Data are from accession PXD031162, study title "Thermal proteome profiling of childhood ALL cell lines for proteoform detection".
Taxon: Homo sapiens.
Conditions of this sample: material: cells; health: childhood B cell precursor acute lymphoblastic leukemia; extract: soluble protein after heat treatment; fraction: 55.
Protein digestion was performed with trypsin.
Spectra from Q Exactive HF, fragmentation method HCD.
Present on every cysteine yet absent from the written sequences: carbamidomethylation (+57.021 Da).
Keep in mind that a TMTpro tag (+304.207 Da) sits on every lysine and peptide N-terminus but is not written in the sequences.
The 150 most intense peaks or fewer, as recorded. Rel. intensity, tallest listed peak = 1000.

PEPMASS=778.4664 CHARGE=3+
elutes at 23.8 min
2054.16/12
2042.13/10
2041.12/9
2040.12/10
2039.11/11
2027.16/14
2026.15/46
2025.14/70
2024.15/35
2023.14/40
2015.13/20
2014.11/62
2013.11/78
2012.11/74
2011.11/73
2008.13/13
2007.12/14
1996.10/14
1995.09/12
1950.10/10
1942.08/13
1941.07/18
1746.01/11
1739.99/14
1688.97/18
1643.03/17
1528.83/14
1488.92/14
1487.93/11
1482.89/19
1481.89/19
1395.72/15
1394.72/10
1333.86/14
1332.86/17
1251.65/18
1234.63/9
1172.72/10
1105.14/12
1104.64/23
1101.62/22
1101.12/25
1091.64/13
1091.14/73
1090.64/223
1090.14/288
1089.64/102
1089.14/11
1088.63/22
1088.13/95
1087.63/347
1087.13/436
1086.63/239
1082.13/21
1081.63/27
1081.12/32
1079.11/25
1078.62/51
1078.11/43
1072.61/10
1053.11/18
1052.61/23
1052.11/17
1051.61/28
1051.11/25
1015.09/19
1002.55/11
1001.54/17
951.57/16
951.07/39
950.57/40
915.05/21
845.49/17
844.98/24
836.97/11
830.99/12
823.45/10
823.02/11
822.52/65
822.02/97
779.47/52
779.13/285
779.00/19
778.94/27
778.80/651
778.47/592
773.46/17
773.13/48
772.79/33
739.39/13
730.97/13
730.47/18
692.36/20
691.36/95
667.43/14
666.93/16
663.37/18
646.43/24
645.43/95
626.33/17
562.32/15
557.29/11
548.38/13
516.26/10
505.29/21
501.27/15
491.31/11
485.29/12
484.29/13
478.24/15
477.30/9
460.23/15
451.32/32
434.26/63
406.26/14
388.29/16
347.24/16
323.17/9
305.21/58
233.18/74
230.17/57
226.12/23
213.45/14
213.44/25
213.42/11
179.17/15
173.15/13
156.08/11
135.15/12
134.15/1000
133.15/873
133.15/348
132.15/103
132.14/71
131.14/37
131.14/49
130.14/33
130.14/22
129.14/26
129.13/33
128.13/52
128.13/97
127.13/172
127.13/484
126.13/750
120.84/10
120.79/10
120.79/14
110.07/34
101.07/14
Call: EAGEPGRPGTKPPK (prob. 99%)
Modified residues: only the fixed ones | Calculated monoisotopic mass: 2332.3685 Da | Matched intensity: 65% | Bonds covered: 8 of 13 | Species: Homo sapiens | Residues the ladder does not order: P5-R7, P8-K11
Ion assignments: 451.32 y1 | 548.38 y2 | 645.43 y3 | 1332.86 y7 | 666.93 y7^2 | 1643.03 y10 | 822.02 y10^2 | 915.05 y12^2 | 950.57 y13^2 | 434.26 b1 | 505.29 b2 | 562.32 b3 | 691.36 b4 | 1001.54 b7 | 501.27 b7^2 | 1688.97 b11 | 844.98 b11^2 | 406.26 a1 | 477.30 a2 | 663.37 a4 | 772.79 parent-NH3^3 | 778.47 parent^3 | 305.21 intact tag | 126.13 reporter ion | 127.13 reporter ion | 127.13 reporter ion | 128.13 reporter ion | 128.13 reporter ion | 129.13 reporter ion | 129.14 reporter ion | 130.14 reporter ion | 130.14 reporter ion | 131.14 reporter ion | 131.14 reporter ion | 132.14 reporter ion | 132.15 reporter ion | 133.15 reporter ion | 133.15 reporter ion | 134.15 reporter ion | 135.15 reporter ion | 646.43 y3 13C | 667.43 y7^2 13C | 692.36 b4 13C | 773.13 parent-NH3^3 13C | 773.46 parent-NH3^3 13C2 | 778.80 parent^3 13C | 779.13 parent^3 13C2 | 779.47 parent^3 13C3 | 822.52 y10^2 13C | 823.02 y10^2 13C2 | 845.49 b11^2 13C | 951.07 y13^2 13C | 951.57 y13^2 13C2 | 1002.55 b7 13C | 1333.86 y7 13C